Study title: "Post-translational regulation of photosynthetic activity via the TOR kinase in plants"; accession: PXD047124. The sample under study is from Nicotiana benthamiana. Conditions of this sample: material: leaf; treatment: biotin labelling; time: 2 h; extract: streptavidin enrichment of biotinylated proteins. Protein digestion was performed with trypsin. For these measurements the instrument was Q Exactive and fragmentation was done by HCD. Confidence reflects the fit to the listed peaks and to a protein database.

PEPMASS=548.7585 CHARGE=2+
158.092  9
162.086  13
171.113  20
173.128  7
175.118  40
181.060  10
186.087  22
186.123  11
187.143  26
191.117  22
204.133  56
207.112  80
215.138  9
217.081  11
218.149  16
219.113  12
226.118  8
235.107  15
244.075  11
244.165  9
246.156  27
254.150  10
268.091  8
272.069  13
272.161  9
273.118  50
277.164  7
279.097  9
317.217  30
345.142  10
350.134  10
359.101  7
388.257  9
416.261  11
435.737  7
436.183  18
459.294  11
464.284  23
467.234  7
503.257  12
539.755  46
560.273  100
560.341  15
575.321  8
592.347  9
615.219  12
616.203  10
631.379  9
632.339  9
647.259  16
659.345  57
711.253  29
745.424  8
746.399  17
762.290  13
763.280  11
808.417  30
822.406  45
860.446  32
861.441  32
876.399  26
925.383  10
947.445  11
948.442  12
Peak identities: 186.123: y2-H2O, 204.133: y2, 272.069: b2-NH3, 317.217: y3, 345.142: internal-SEQ, 359.101: b3-NH3, 464.284: y4, 539.755: precursor-H2O^2, 575.321: y5-NH3, 592.347: y5, 615.219: b5-H2O, 616.203: b5-NH3, 762.290: b6-H2O, 808.417: y7
Matches:
1. QC[Carbamidomethyl]SEQFLGK - almost certain
Calculated monoisotopic mass: 1095.5019 Da
Precursor error: +0.5 ppm
Matched intensity: 22%
Backbone bonds with an ion: 5 of 8
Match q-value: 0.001
Source protein: Phosphomannomutase (PMM, Q1W375)
Position in protein: 239-247
Neutral mass: 1095.502 Da
Stretches of unproven order: Q1-C2, S3-E4, G8-K9